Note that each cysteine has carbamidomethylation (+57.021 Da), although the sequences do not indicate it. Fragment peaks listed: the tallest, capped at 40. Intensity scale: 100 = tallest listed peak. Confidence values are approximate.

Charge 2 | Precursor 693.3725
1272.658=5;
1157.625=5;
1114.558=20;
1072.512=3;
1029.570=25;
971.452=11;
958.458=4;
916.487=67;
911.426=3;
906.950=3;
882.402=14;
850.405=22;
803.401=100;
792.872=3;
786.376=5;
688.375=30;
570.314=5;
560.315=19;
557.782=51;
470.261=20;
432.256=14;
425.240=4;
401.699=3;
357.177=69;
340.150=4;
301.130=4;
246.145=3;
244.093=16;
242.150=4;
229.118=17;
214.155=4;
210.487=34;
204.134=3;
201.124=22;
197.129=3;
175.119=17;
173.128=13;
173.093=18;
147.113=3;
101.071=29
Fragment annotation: 147.113 y1, 204.134 y2, 916.487 y8, 1029.570 y9, 1272.658 y11, 357.177 b3, 470.261 b4, 340.150 b3-NH3, 101.071 immonium Q
Sequence: LENLQEELGRGK
Confidence: highly likely, 90%
Modified residues: none; Precursor mass error: -0.4 ppm; Cleavages seen: 5 of 11

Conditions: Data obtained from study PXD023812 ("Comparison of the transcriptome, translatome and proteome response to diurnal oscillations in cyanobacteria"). The origin of the sample is Synechocystis sp. PCC 6803 substr. GT-I. The sample: strain: PCC 6803 substrain GT-I; material: cells; medium: BG-11; setting: turbidostat photobioreactor, artificial day-night light regime, 7% CO2. Protease used: trypsin. Instrument: Q Exactive HF, HCD.